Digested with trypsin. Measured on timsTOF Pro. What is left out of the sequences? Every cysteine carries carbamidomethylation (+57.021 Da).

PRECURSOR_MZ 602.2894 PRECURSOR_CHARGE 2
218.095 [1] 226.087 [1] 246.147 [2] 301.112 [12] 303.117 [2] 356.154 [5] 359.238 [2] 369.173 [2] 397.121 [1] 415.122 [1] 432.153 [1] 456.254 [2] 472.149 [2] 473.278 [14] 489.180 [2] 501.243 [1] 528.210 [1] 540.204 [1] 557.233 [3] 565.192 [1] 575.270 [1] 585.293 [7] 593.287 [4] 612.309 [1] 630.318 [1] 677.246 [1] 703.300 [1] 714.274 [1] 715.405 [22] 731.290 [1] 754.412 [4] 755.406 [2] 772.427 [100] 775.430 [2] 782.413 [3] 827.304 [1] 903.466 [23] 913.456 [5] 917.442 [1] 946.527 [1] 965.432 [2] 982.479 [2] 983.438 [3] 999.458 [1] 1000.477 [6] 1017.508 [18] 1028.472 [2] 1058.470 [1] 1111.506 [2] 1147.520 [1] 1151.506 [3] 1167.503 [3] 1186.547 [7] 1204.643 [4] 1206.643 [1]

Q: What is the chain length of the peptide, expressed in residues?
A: 11 residues.

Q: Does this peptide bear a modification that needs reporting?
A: No modification to report.

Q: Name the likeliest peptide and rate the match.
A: GENMGLENLAR
How sure: confident

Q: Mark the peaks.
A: 359.238 -> y3, 473.278 -> y4, 715.405 -> y6, 772.427 -> y7, 903.466 -> y8, 1017.508 -> y9, 301.112 -> b3, 432.153 -> b4, 456.254 -> y4-NH3, 585.293 -> y5-NH3, 754.412 -> y7-H2O, 755.406 -> y7-NH3, 1000.477 -> y9-NH3, 415.122 -> b4-NH3, 472.149 -> b5-NH3, 714.274 -> b7-NH3, 593.287 -> p-H2O++

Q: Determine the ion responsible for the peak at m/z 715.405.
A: Peak m/z 715.405 -> y6: the last 6 residues (LENLAR), charge 1+.